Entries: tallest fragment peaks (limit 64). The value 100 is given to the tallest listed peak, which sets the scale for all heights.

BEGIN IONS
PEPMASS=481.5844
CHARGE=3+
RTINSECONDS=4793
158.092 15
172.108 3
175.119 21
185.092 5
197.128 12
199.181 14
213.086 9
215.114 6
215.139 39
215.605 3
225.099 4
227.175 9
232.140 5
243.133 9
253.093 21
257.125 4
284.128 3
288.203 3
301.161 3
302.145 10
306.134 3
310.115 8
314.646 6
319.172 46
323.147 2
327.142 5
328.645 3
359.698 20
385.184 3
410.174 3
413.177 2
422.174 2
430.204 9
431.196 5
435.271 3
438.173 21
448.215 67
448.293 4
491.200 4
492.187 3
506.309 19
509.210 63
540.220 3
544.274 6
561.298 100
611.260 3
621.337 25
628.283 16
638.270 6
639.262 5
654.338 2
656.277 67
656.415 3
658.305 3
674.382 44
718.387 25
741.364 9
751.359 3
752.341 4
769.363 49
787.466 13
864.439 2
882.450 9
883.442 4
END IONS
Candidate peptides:
- DHGQAFLILESGR - 99%
PTMs: none
Monoisotopic mass: 1441.7314 Da
Mass error: -0.0 ppm
Intensity explained: 80%
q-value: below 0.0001
Source protein: Glutamate and aspartate transporter subunit periplasmic-binding component of ABC superfamily (gltI, Q1LQI9)
Species: Cupriavidus metallidurans
Measured neutral mass: 1441.731 Da
Labelled peaks: 175.119 (y1), 232.140 (y2), 319.172 (y3), 448.215 (y4), 561.298 (y5), 674.382 (y6), 787.466 (y7), 253.093 (b2), 310.115 (b3), 438.173 (b4), 509.210 (b5), 656.277 (b6), 328.645 (b6(2+)), 769.363 (b7), 385.184 (b7(2+)), 882.450 (b8), 158.092 (y1-NH3), 215.114 (y2-NH3), 301.161 (y3-H2O), 302.145 (y3-NH3), 430.204 (y4-H2O), 215.605 (y4-H2O(2+)), 544.274 (y5-NH3), 491.200 (b5-H2O), 492.187 (b5-NH3), 638.270 (b6-H2O), 752.341 (b7-NH3), 864.439 (b8-H2O), 225.099 (a2), 628.283 (a6), 741.364 (a7), 199.181 (internal LI-CO), 215.139 (internal LE-CO), 227.175 (internal LI), 243.133 (internal LE), 257.125 (internal GQA), 323.147 (internal HGQ)

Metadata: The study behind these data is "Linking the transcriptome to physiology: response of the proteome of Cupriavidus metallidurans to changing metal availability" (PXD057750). In terms of species, the sample is from Cupriavidus metallidurans CH34. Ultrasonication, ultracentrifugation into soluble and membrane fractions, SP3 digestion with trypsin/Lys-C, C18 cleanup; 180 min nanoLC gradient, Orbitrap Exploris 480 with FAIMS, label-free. Experimental condition: medium: Tris-buffered mineral salt medium with sodium gluconate. Proteins were cut into peptides with trypsin. The measurements used Orbitrap Exploris 480 as the mass spectrometer and HCD for fragmentation.